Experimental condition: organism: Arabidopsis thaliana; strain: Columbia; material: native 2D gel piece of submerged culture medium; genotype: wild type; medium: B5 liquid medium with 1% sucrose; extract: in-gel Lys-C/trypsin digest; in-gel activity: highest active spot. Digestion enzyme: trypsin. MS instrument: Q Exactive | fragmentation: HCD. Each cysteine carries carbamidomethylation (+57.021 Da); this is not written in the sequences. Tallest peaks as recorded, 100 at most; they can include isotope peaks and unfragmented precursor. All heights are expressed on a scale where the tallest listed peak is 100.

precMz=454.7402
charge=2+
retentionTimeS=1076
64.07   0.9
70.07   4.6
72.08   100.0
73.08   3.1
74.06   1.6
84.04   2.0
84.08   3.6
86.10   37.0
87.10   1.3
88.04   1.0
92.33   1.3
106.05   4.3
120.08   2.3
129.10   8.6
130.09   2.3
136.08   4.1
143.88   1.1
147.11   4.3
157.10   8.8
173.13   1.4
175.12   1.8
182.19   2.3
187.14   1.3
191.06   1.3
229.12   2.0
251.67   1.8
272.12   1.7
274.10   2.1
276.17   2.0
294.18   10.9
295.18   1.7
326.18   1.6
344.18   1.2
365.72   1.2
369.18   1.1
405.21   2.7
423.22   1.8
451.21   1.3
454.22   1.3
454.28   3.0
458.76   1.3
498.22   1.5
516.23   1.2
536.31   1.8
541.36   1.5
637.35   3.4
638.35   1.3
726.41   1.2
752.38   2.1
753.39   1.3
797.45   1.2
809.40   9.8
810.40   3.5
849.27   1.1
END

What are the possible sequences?
  VGDTLEFK - confident

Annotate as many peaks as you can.
147.11,y1
294.18,y2
423.22,y3
536.31,y4
637.35,y5
752.38,y6
809.40,y7
157.10,b2
272.12,b3
130.09,y1-NH3
276.17,y2-H2O
405.21,y3-H2O
129.10,a2
274.10,internal-GDT
344.18,internal-TLE
72.08,immonium V
74.06,immonium T
84.04,immonium E-H2O
84.08,immonium K-NH3
86.10,immonium L/I
88.04,immonium D
120.08,immonium F
73.08,immonium V isotope
87.10,immonium L/I isotope
295.18,y2 isotope
638.35,y5 isotope
753.39,y6 isotope
810.40,y7 isotope

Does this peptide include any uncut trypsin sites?
None.

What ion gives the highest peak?
m/z 72.08 represents immonium V, namely the immonium ion of valine.